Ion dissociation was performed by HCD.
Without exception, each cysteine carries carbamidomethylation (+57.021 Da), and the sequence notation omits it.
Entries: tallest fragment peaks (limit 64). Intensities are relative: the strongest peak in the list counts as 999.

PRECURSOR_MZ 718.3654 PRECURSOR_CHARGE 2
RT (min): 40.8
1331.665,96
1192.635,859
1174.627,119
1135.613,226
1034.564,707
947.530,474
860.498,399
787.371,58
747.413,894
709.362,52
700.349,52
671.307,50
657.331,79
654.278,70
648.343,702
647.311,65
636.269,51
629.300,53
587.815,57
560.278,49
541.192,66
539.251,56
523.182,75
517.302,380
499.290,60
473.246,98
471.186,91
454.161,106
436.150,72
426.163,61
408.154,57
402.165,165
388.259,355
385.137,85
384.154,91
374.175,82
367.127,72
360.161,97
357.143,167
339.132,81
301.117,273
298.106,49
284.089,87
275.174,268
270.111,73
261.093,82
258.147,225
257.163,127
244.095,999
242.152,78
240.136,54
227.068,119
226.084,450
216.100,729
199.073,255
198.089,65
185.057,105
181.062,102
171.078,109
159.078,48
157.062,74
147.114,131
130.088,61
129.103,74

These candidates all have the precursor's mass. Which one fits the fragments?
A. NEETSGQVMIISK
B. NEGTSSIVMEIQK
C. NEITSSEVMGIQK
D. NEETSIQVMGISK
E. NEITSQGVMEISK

B, sequence NEGTSSIVMEIQK.

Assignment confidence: 99%
Fragment annotation:
mz,ion
244.095,b2
747.413,y6
1192.635,y11
216.100,a2
1034.564,y9
648.343,y5
947.530,y8
226.084,b2-H2O
860.498,y7
517.302,y4
388.259,y3
301.117,b3
275.174,y2
1135.613,y10
258.147,y2-NH3
402.165,b4
147.114,y1
257.163,y2-H2O
1174.627,y11-H2O
227.068,b2-NH3
473.246,internal-IVME
360.161,internal-VME
471.186,b5-H2O
384.154,b4-H2O
284.089,b3-NH3
385.137,b4-NH3
261.093,internal-ME
374.175,internal-MEI
242.152,internal-IQ
129.103,y1-H2O
130.088,y1-NH3
499.290,y4-H2O
587.815,y11-H2O 2+
709.362,parent-H2O 2+
671.307,b7-H2O
159.078,internal-GT